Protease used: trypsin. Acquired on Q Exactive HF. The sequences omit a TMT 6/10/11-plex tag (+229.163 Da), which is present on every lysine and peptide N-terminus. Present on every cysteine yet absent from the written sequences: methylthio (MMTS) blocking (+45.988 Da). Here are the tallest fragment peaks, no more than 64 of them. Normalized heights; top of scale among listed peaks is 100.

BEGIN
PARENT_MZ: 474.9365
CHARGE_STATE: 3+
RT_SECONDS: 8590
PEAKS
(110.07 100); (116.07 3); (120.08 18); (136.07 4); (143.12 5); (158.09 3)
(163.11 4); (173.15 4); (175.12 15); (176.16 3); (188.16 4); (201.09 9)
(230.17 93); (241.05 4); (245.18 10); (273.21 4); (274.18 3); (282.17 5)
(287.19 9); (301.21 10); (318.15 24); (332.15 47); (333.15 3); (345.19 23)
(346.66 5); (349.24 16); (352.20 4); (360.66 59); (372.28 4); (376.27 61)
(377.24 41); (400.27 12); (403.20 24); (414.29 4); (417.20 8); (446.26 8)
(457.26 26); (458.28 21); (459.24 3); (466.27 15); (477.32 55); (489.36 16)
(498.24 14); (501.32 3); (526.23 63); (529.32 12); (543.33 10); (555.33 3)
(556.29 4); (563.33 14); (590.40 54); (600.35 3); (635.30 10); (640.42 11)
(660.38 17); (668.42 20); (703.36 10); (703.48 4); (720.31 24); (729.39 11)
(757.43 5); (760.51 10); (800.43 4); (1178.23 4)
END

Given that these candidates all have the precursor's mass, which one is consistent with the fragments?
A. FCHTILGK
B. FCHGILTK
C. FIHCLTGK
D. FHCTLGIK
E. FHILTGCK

B

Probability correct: 99%
Annotation: y1 376.27; y2 477.32; y3 590.40; y4 703.48; y5 760.51; b1 377.24; b2 526.23; b3²⁺ 332.15; b4 720.31; b4²⁺ 360.66; b5²⁺ 417.20; y3-NH3²⁺ 287.19; a1 349.24; a2 498.24; a3 635.30; Imm-H 110.07; Imm-F 120.08; cleaved tag 230.17